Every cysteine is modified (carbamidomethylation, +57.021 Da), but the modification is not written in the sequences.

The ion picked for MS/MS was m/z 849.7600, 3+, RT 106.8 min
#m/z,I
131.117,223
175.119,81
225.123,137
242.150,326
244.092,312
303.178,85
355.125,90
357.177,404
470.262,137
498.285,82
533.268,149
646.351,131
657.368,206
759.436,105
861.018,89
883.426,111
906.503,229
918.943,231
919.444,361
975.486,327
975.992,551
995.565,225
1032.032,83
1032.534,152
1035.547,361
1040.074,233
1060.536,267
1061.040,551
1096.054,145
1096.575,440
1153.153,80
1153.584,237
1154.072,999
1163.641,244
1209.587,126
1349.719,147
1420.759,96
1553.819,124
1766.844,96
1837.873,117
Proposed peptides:
* LQDAGLLADDDAWKEFLLTEGAR | high
Cleavages seen: 17 of 22
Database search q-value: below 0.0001
Order not shown by the fragments: L1-Q2, T19-E20, G21-A22
Matched peaks: 175.119 (y1), 225.123 (b2-17), 242.150 (b2), 244.092 (internal QD), 303.178 (y3), 357.177 (b3), 533.268 (y5), 646.351 (y6), 759.436 (y7), 883.426 (y15^2+), 906.503 (y8), 918.943 (y16^2+), 919.444 (y16^2+ iso1), 975.486 (y17^2+), 975.992 (y17^2+ iso1), 1032.032 (y18^2+), 1032.534 (y18^2+ iso1), 1035.547 (y9), 1060.536 (y19^2+), 1061.040 (y19^2+ iso1), 1096.054 (y20^2+), 1163.641 (y10), 1349.719 (y11), 1420.759 (y12)

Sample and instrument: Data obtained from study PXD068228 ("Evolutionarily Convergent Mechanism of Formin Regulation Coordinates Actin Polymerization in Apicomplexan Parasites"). Sample organism: Toxoplasma gondii ME49. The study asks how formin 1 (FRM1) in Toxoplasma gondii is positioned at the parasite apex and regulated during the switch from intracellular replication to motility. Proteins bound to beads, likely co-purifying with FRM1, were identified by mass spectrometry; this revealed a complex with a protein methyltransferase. Recorded for this sample: strain: ME49; extract: in-gel tryptic digest. Enzyme used for proteolysis: trypsin. The data come from Orbitrap Eclipse.